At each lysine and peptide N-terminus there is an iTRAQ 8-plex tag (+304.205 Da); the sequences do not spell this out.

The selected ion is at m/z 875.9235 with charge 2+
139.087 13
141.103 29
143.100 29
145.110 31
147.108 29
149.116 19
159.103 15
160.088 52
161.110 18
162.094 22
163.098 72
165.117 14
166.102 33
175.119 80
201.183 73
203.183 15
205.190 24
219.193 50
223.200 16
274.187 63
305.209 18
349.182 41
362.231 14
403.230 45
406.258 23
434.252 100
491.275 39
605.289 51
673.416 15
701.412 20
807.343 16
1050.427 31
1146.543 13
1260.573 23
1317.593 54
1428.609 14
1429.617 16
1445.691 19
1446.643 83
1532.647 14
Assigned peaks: y1+ +R (175.119), y2+ +V (274.187), y3+ +E (403.230), y5+ +SD (605.289), y7+ +SD (807.343), y10+ +GGE (1050.427), y12+ +PI (1260.573), y13+ +G (1317.593), b1+ +E (434.252), b2+ +G (491.275), b4+ +PI (701.412), b9+ (1146.543), a1+ (406.258), a4+ (673.416)
Peptide call: EGPIGGESDSDEVR (secure, 99%)
Mods: only the fixed ones
Calculated mass: 1749.8324 Da
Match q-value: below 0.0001
Order not shown by the fragments: P3-I4, G5-E7, S8-D9, S10-D11

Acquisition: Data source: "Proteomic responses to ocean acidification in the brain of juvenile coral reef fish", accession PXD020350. This sample is of Acanthochromis polyacanthus origin. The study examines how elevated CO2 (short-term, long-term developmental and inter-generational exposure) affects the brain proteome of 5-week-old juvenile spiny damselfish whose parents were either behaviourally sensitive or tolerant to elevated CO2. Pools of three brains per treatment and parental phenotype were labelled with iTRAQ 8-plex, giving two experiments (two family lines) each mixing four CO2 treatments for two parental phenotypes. Digestion enzyme: trypsin. Instrument for these spectra: Q Exactive HF.